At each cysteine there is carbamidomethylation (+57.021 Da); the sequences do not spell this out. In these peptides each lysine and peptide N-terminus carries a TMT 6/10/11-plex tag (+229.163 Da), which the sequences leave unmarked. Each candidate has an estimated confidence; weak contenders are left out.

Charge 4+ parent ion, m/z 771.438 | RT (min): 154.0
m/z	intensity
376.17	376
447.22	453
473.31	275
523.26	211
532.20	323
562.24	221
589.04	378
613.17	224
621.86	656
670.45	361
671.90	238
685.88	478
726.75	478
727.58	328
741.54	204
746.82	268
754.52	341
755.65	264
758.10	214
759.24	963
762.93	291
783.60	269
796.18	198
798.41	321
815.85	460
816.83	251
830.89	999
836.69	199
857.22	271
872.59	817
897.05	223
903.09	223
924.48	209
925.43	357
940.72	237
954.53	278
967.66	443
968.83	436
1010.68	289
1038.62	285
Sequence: RPELTETADQFILYLGSKN(+0.98)AK 98%
Theoretical neutral mass: 3081.7319 Da
Bonds covered: 10 of 20
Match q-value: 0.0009
Neutral mass: 3081.723 Da
Explained peaks: 376.17 -> y1 | 447.22 -> y2 | 562.24 -> y3 | 589.04 -> y7^2+ | 621.86 -> b9^2+ | 685.88 -> b10^2+ | 759.24 -> b11^2+ | 783.60 -> y10^2+ | 815.85 -> b12^2+ | 857.22 -> y11^2+ | 872.59 -> b13^2+ | 1010.68 -> b15^2+ | 1038.62 -> b7-H2O

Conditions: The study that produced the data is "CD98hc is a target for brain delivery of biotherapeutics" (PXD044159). The analysed material came from Homo sapiens. Proteolytic enzyme: trypsin. Precursors were fragmented using CID; instrument: Orbitrap Fusion. The fragment scans are low resolution (about ±0.5 m/z).